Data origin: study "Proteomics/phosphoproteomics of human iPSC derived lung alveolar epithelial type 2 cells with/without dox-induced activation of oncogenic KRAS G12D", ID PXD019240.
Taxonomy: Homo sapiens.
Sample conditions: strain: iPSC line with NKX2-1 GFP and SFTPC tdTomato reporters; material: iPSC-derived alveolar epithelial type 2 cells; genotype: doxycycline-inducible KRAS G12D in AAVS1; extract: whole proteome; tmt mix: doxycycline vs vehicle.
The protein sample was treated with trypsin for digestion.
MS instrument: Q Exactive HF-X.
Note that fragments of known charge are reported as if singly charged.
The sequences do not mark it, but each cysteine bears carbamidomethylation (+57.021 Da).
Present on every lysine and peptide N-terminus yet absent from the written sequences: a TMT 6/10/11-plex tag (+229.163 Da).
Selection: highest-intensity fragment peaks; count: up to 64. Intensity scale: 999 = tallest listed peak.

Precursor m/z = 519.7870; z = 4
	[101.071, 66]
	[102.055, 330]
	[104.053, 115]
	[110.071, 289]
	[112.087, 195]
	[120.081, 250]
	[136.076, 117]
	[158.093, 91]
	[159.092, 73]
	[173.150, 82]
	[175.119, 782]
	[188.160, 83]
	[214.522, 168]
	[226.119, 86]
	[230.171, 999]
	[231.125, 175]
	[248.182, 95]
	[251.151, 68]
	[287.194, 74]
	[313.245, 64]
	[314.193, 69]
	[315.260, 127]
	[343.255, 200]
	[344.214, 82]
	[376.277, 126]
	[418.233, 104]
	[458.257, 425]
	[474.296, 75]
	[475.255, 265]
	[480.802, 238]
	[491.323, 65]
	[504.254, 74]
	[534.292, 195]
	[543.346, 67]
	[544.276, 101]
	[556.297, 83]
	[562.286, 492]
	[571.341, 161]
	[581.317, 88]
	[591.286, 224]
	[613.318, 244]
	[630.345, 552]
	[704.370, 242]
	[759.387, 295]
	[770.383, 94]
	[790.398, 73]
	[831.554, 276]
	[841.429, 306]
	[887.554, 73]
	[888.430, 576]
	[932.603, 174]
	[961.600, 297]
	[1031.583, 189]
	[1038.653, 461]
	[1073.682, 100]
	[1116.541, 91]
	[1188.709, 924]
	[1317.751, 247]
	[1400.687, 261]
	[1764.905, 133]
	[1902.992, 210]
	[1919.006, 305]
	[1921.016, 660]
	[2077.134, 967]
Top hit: IMKELDEEGNQRR
Confidence in the match: very high, 99%
Lower-ranked matches: none
Calculated mass: 2075.1199 Da | Precursor mass error: -0.5 ppm | Intensity explained: 44% | Backbone bonds with an ion: 9 of 12 | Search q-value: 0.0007 | Protein: Rho-associated protein kinase 1 (ROCK1, Q13464) | Measured neutral mass: 2075.119 Da
Interpreted peaks:
	[101.071, 66] [immonium Q]
	[102.055, 330] [immonium E]
	[104.053, 115] [immonium M]
	[110.071, 289] [unassigned]
	[112.087, 195] [immonium R-NH3]
	[120.081, 250] [unassigned]
	[136.076, 117] [unassigned]
	[158.093, 91] [y(1)-NH3+]
	[159.092, 73] [unassigned]
	[173.150, 82] [unassigned]
	[175.119, 782] [y(1)+]
	[188.160, 83] [unassigned]
	[214.522, 168] [unassigned]
	[226.119, 86] [unassigned]
	[230.171, 999] [cleaved tag]
	[231.125, 175] [unassigned]
	[248.182, 95] [unassigned]
	[251.151, 68] [unassigned]
	[287.194, 74] [unassigned]
	[313.245, 64] [unassigned]
	[314.193, 69] [y(2)-NH3+]
	[315.260, 127] [a(1)+]
	[343.255, 200] [b(1)+]
	[344.214, 82] [unassigned]
	[376.277, 126] [unassigned]
	[418.233, 104] [unassigned]
	[458.257, 425] [unassigned]
	[474.296, 75] [b(2)+]
	[475.255, 265] [unassigned]
	[480.802, 238] [b(4)++]
	[491.323, 65] [unassigned]
	[504.254, 74] [unassigned]
	[534.292, 195] [unassigned]
	[543.346, 67] [unassigned]
	[544.276, 101] [unassigned]
	[556.297, 83] [y(4)-NH3+]
	[562.286, 492] [unassigned]
	[571.341, 161] [unassigned]
	[581.317, 88] [unassigned]
	[591.286, 224] [unassigned]
	[613.318, 244] [y(5)-NH3+]
	[630.345, 552] [y(5)+]
	[704.370, 242] [unassigned]
	[759.387, 295] [y(6)+]
	[770.383, 94] [unassigned]
	[790.398, 73] [unassigned]
	[831.554, 276] [b(3)+]
	[841.429, 306] [unassigned]
	[887.554, 73] [unassigned]
	[888.430, 576] [y(7)+]
	[932.603, 174] [unassigned]
	[961.600, 297] [unassigned]
	[1031.583, 189] [unassigned]
	[1038.653, 461] [unassigned]
	[1073.682, 100] [b(5)+]
	[1116.541, 91] [y(9)+]
	[1188.709, 924] [b(6)+]
	[1317.751, 247] [b(7)+]
	[1400.687, 261] [unassigned]
	[1764.905, 133] [unassigned]
	[1902.992, 210] [unassigned]
	[1919.006, 305] [unassigned]
	[1921.016, 660] [unassigned]
	[2077.134, 967] [unassigned]